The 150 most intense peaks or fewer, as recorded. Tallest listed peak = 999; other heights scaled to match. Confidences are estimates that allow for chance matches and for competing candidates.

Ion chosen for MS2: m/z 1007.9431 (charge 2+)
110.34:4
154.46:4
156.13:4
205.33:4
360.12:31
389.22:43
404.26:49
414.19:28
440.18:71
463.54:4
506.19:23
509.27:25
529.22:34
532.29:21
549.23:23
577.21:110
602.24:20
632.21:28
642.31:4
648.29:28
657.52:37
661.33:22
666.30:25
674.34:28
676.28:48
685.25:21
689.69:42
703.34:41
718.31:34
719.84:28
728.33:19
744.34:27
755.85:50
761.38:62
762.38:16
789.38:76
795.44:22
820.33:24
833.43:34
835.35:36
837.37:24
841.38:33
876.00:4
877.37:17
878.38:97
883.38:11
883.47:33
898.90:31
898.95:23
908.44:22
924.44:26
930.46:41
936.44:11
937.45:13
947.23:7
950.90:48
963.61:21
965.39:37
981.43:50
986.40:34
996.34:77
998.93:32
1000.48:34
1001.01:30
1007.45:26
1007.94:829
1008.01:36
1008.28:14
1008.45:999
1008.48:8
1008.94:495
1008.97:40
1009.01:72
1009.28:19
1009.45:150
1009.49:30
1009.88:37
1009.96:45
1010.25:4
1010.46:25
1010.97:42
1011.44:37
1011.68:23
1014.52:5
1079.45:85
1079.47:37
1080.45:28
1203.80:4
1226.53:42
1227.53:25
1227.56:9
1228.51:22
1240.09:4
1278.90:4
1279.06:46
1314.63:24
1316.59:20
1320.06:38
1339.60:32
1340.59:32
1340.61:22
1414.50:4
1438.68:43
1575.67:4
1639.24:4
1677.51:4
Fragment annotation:
  532.29 y4
  661.33 y5 +E
  1079.47 y9
  1226.53 y10 +F
  1339.60 y11 +L
  1438.68 y12 +V
  719.84 y12++
  841.38 y15++ +GDA
  898.90 y16++ +D
  506.19 b5
  577.21 b6 +A
  676.28 b7 +V
  789.38 b8 +L
  936.44 b9 +F
  549.23 a6
  761.38 a8
  998.93 p-H2O++
  762.38 a8 isotope
  1227.53 y10 isotope
  1340.59 y11 isotope
  1340.61 y11 isotope
Call: AFDGDAVLFSDESEHFTK
Confidence: 0.99
Other contenders: none
Theoretical neutral mass: 2013.8956 Da; Explained intensity: 14%; Neutral mass: 2013.872 Da; Cleavage: one end was not made by the enzyme; Residues the ladder does not order: A1-F2, G4-D5, S10-S13, H15-K18

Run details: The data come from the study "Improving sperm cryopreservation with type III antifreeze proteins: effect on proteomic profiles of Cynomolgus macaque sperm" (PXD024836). Recorded for this sample: organism: Macaca fascicularis; material: sperm. The peptides result from digestion with trypsin. The spectra were recorded on timsTOF Pro.